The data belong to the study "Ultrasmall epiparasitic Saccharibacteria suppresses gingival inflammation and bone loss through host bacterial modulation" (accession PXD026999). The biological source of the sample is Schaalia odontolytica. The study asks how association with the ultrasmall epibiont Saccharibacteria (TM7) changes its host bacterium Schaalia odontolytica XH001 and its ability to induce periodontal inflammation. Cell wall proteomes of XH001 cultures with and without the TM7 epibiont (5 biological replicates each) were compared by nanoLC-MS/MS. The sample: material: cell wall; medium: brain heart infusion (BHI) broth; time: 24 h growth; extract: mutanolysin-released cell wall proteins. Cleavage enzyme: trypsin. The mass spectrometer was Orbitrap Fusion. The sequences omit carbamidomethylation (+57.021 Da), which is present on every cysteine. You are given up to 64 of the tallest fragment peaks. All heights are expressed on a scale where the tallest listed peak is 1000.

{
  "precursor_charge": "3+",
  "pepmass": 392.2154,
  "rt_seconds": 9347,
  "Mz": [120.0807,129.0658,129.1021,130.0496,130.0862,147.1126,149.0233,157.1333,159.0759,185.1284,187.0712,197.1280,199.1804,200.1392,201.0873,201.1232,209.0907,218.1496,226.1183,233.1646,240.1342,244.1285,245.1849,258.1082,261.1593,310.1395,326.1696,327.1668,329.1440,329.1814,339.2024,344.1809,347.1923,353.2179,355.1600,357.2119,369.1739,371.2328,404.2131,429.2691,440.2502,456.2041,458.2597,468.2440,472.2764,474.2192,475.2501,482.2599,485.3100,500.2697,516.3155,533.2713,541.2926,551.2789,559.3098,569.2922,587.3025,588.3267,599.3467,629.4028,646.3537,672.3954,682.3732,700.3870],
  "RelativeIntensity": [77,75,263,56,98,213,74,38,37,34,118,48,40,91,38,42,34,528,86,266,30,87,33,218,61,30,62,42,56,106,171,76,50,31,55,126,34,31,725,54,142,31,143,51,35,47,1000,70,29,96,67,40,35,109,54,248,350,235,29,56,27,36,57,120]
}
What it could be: {"DKLTELAGEAK": "99%"}
Elemental formula: C50H87N13O19
Precursor error: +0.2 ppm
Matched intensity: 74%
Bonds covered: 9 of 10
Neutral mass: 1173.624 Da
What each peak is: 129.07 = internal AG | 129.10 = y1-H2O | 130.09 = y1-NH3 | 147.11 = y1 | 157.13 = internal LA-CO | 159.08 = internal GE-CO | 185.13 = internal LA | 187.07 = internal GE | 200.14 = y2-H2O | 201.09 = internal EA | 201.12 = y2-NH3 | 218.15 = y2 | 226.12 = b2-H2O | 244.13 = b2 | 258.11 = internal AGE | 326.17 = internal LTE-H2O | 329.14 = internal AGEA | 329.18 = y3-H2O | 339.20 = b3-H2O | 344.18 = internal LTE | 347.19 = y3 | 357.21 = b3 | 404.21 = y4 | 440.25 = b4-H2O | 458.26 = b4 | 472.28 = internal KLTE | 475.25 = y5 | 559.31 = a5 | 569.29 = b5-H2O | 587.30 = b5 | 672.40 = a6 | 682.37 = b6-H2O | 700.39 = b6